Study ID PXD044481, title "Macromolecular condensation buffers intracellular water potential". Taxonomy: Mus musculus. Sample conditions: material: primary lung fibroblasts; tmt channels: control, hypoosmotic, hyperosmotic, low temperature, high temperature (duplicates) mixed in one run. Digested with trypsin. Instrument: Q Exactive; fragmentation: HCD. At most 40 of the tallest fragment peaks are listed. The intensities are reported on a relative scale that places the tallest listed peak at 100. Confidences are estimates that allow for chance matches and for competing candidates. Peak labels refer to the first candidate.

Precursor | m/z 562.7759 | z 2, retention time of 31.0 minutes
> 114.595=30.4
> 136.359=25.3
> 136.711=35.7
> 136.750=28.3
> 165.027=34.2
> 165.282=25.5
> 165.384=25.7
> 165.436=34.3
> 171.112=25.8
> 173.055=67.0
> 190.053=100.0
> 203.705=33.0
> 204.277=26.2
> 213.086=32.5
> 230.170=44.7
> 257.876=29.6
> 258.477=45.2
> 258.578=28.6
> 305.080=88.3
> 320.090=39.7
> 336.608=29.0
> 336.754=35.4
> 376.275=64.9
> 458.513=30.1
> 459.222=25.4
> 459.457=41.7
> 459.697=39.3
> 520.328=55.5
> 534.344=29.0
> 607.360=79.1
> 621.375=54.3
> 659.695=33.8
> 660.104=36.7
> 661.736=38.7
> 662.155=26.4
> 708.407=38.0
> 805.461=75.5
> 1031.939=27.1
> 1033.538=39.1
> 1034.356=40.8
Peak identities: 376.275 [y1], 534.344 [y3], 621.375 [y4], 190.053 [b1], 305.080 [b2], 230.170 [tag ion]
Shortlist:
* [+42.0106]-M[+15.9949]DAQSSAK[+229.1629], 99%
Mods: acetylation on the N-terminus, oxidation on M1 and a TMT 6/10/11-plex tag on K8
Molecular formula: C42[13C]4H78N11[15N]O18S
Calculated mass: 1123.5382 Da
Mass error: -0.9 ppm
Share of listed intensity explained: 23%
Cleavages seen: 5 of 7
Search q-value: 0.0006
Protein's organism: Mus musculus